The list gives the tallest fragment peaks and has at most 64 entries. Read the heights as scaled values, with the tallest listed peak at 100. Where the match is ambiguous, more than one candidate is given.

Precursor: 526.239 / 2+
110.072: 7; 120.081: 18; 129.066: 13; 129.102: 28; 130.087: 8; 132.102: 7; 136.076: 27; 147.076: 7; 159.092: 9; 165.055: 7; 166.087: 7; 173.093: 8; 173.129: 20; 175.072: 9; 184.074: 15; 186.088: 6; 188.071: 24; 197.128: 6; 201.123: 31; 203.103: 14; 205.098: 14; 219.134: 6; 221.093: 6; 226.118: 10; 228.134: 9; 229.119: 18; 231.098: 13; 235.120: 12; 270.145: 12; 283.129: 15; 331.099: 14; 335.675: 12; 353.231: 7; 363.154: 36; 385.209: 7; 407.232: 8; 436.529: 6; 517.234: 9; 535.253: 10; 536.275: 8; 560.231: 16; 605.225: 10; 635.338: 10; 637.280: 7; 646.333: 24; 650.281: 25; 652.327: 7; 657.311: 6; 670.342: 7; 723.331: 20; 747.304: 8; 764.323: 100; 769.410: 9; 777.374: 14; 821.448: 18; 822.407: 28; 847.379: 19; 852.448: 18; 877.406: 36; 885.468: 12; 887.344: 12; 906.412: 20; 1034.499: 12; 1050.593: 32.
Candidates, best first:
  SSINDKSDW [almost certain]
Elemental formula: C44H66N12O18
Monoisotopic mass: 1050.4618 Da
Intensity explained: 25%
Cleavages seen: 5 of 8
Source protein: Unconventional myosin-Ic (MYO1C, O00159)
Protein's organism: Homo sapiens
Neutral mass: 1050.463 Da
Peak annotations: 205.098 = y1, 535.253 = y4, 650.281 = y5, 764.323 = y6, 877.406 = y7, 175.072 = b2, 847.379 = b8, 270.145 = b3-H2O, 147.076 = a2, 159.092 = imm. W

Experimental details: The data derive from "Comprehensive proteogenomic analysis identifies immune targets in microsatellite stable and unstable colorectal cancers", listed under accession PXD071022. This sample is of Homo sapiens origin. Sample details: material: primary tumor tissue (sigmoid colon); clinical group: colon adenocarcinoma; extract: HLA class I peptides (W6/32 immunoprecipitation). No enzymatic digestion preceded the measurement of these peptides. The instrument was Orbitrap Ascend.